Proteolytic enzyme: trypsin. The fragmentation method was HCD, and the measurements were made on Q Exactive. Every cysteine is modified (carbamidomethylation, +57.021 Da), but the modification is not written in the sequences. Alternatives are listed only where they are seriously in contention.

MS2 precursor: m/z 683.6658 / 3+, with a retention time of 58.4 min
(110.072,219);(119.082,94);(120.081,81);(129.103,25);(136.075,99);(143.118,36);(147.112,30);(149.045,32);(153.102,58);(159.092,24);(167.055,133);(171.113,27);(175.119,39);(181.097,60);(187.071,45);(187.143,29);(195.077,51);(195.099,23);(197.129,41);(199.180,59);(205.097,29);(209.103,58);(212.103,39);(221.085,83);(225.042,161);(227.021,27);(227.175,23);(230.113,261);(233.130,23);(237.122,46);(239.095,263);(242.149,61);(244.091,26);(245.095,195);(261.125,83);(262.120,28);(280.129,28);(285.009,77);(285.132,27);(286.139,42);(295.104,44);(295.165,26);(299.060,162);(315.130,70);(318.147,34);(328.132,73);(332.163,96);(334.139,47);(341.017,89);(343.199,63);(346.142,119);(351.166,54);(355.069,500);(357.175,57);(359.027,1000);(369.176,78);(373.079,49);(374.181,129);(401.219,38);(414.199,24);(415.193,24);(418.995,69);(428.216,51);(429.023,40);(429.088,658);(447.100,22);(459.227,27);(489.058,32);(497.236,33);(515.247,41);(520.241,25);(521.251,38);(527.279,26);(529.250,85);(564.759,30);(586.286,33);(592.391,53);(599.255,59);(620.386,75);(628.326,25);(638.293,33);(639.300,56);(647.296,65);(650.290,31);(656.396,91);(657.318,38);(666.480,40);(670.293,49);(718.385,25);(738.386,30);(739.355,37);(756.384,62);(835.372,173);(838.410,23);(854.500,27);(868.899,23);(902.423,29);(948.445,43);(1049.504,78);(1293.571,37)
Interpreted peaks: y2 at 237.122, y3 at 374.181, y4 at 521.251, y4^2 at 261.125, y5 at 650.290, y7 at 835.372, y8 at 948.445, y9 at 1049.504, y11 at 1293.571, y11^2 at 647.296, b2 at 230.113, b3 at 343.199, b5 at 586.286, b6 at 657.318, b7 at 756.384, y11-18^2 at 638.293, b2-18 at 212.103, b6-18 at 639.300, b7-18 at 738.386, b7-17 at 739.355, int(DAV) at 286.139, int(QDA) at 315.130, int(PM[+15.9949]T-18) at 328.132, int(PM[+15.9949]T) at 346.142, int(LQD) at 357.175, int(QDAV) at 414.199, int(PM[+15.9949]TL) at 459.227, H immonium at 110.072, F immonium at 120.081
Peptide call: TQLQDAVPM[+15.9949]TLGQEFHAF, almost certain
Mods: oxidation on M9
Monoisotopic mass: 2047.9673 Da
Matched intensity: 26%
Bond coverage: 12 of 17
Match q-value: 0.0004
Observed mass: 2047.976 Da